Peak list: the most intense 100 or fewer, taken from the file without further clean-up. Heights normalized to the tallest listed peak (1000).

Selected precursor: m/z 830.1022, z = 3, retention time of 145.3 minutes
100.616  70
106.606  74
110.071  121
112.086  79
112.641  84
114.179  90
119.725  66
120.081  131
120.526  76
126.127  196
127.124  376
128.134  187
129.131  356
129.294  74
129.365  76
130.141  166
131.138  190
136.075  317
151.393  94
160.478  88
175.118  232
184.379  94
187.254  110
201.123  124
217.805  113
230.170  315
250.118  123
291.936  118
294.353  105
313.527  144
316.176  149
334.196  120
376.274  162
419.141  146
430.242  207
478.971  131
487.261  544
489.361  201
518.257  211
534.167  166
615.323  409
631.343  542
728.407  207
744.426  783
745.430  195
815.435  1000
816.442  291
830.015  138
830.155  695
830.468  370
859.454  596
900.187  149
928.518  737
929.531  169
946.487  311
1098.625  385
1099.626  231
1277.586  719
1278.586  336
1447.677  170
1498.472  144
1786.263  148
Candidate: [+229.1629]-C[+57.0215]QLIDSSEDLGLISIQGPASR (confidence 99%)
Mods: a TMT 6/10/11-plex tag on the N-terminus and carbamidomethylation on C1; Chemical formula: C102[13C]4H179N28[15N]O37S; Error: +0.2 ppm; Explained intensity: 66%; Bonds covered: 14 of 20; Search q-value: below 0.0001; Observed mass: 2487.285 Da; Order taken from the database: C1-Q2, S7-D9, G11-L12, P18-S20
Annotated peaks: 112.086 Imm-R-NH3, 126.127 reporter, 127.124 reporter, 128.134 reporter, 129.131 reporter, 130.141 reporter, 131.138 reporter, 175.118 y1, 201.123 int(IS), 230.170 intact tag, 419.141 int(DSSE), 430.242 y4, 487.261 y5, 518.257 b2, 615.323 y6, 631.343 b3, 728.407 y7, 744.426 b4, 745.430 b4 13C, 815.435 y8, 816.442 y8 13C, 859.454 b5, 928.518 y9, 946.487 b6, 1098.625 y11, 1099.626 y11 13C, 1277.586 b9, 1278.586 b9 13C

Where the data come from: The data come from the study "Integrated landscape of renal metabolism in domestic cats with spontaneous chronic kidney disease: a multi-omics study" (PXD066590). Species of origin: Felis catus. Recorded for this sample: material: kidney cortex. Cleaved with trypsin. Instrument used: Orbitrap Fusion Lumos.